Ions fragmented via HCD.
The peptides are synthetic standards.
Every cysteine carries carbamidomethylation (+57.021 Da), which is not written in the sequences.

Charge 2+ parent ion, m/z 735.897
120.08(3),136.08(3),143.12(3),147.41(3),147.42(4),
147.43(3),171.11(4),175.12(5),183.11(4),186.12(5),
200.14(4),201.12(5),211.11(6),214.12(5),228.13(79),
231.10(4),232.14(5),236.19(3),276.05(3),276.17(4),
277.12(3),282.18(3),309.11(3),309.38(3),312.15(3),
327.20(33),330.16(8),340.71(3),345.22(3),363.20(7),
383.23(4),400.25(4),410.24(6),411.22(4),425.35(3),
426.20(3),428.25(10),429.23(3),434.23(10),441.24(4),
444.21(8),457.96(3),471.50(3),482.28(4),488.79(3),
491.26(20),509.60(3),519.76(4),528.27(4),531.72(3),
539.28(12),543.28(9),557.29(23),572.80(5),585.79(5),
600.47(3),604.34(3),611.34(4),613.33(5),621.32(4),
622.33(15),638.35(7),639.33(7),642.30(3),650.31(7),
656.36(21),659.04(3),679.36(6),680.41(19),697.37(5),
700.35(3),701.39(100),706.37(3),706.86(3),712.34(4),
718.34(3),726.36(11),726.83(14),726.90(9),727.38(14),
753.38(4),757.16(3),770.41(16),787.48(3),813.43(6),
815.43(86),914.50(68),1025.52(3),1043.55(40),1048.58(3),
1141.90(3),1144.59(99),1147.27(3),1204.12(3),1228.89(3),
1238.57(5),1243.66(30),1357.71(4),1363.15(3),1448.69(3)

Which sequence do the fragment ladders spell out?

In neutral form, the 2+ precursor at m/z 735.897 has a mass of 1469.779 Da.

y ladder from the C-terminus, baseline water + proton = 19.018:
y1 175.12: +156.10 = R
y2 276.17: +101.05 = T
y3 363.20: +87.03 = S
y4 434.23: +71.03 = A
y5 491.26: +57.03 = G
y6 604.34: +113.08 = L/I
y7 701.39: +97.05 = P
y8 815.43: +114.04 = N
y9 914.50: +99.07 = V
y10 1043.55: +129.05 = E
y11 1144.59: +101.04 = T
y12 1243.66: +99.07 = V
y13 1357.71: +114.05 = N
From the last y ion to the intact peptide (MH+): 113.08 = L/I

The b ions, taken from the N-terminus, build up from a proton (1.007):
b2 228.13: +227.12 = possibly A + R, or L/I + N, or Q + V
b3 327.20: +99.07 = V
b4 428.25: +101.05 = T
b5 557.29: +129.04 = E
b6 656.36: +99.07 = V
b7 770.41: +114.05 = N

Result: INVTEVNPLGASTR, 1469.784 Da (calculated). The ladders do not distinguish L from I.

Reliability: high
Peak labels: 701.39 y7, 1144.59 y11, 815.43 y8, 228.13 b2, 914.50 y9, 1043.55 y10, 327.20 b3, 1243.66 y12, 557.29 b5, 656.36 b6, 491.26 y5, 770.41 b7, 622.33 y12²⁺, 727.38 precursor-NH3²⁺, 539.28 b5-H2O, 428.25 b4, 434.23 y4, 726.90 precursor-H2O²⁺, 444.21 internal-NVTE, 330.16 internal-VTE, 638.35 b6-H2O, 363.20 y3, 639.33 b6-NH3, 410.24 b4-H2O, 211.11 b2-NH3, 679.36 y13²⁺, 201.12 internal-VT, 175.12 y1, 613.33 y12-H2O²⁺, 572.80 y11²⁺, 214.12 internal-NV, 186.12 internal-NV-CO, 411.22 b4-NH3, 276.17 y2, 753.38 b7-NH3, 183.11 internal-VT-H2O, 1357.71 y13, 171.11 internal-LG, 400.25 a4, 200.14 a2, 231.10 internal-TE, 143.12 internal-LG-CO, 312.15 internal-VTE-H2O, 604.34 y6, 429.23 internal-VTEV